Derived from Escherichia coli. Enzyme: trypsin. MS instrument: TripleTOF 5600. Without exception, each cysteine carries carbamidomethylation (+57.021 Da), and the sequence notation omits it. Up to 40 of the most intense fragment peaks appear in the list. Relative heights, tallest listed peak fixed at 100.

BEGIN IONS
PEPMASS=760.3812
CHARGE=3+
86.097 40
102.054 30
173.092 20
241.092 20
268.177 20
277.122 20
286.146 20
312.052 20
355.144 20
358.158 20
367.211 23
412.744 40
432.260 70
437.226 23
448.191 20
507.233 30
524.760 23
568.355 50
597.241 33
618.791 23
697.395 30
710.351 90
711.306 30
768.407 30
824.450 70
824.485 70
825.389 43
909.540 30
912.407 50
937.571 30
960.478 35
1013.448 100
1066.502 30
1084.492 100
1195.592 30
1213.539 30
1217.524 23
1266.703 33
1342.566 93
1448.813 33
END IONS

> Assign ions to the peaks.
432.260: y3+; 710.351: y5+; 825.389: y6+; 912.407: y7+; 1013.448: y8+; 507.233: y8++; 1084.492: y9+; 1213.539: y10+; 1342.566: y11+; 568.355: b5+; 824.485: b7+; 412.744: b7++; 937.571: b8+; 1266.703: b11+; 448.191: y7-NH3++; 173.092: internal AT; 86.097: imm(L/I); 102.054: imm(E)

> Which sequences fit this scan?
* VAQIRQQIEEATSDYDREK, 99%